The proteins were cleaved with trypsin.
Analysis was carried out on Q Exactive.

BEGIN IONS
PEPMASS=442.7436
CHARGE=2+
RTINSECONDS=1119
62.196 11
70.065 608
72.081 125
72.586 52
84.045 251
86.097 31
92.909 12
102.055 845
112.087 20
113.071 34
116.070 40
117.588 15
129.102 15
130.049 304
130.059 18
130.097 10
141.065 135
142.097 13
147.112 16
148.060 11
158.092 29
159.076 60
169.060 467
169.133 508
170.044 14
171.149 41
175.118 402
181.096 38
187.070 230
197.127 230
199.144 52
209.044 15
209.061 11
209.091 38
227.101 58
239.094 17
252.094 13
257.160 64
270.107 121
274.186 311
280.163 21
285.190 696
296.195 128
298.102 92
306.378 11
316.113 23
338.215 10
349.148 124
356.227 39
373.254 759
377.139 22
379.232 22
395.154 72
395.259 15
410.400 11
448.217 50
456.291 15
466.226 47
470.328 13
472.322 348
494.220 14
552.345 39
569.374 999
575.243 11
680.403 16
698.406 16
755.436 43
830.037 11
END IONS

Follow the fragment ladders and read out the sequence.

With a charge of 2+, the precursor at m/z 442.7436 amounts to 883.473 Da as a neutral molecule.

y ladder as read from the C-terminus, with water plus a proton (19.018) as the base:
y1 175.118: +156.100 = R
y2 274.186: +99.068 = V
y3 373.254: +99.068 = V
y4 472.322: +99.068 = V
y5 569.374: +97.052 = P
y 755.436: +186.062 = possibly W, or A + D, or E + G
Spacing between the final y ion and MH+: 129.04 = E

From a start of one proton (1.007), the b ions read from the N-terminal end:
b 187.070: +186.063 = possibly W, or A + D, or E + G
b 316.113: +129.043 = E

Across the two ladders, b 187.070 to the complement of y 755.436: 57.02 = G

Match: EGEPVVVR, calculated mass 883.476 Da.

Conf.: 0.99
Interpreted peaks:
- 175.118: y1 +R
- 274.186: y2 +V
- 373.254: y3 +V
- 472.322: y4 +V
- 569.374: y5 +P
- 285.190: y5++
- 755.436: y7 +GE
- 187.070: b2 +EG
- 316.113: b3 +E
- 158.092: y1-NH3
- 257.160: y2-NH3
- 356.227: y3-NH3
- 552.345: y5-NH3
- 680.403: y6-H2O
- 169.060: b2-H2O
- 298.102: b3-H2O
- 395.154: b4-H2O
- 494.220: b5-H2O
- 102.055: a1
- 159.076: a2
- 169.133: int PV-CO
- 171.149: int VV-CO
- 197.127: int PV
- 199.144: int VV
- 209.091: int EP-H2O
- 227.101: int EP
- 296.195: int PVV
- 70.065: P immonium
- 72.081: V immonium
- 84.045: E-H2O immonium
- 112.087: R-NH3 immonium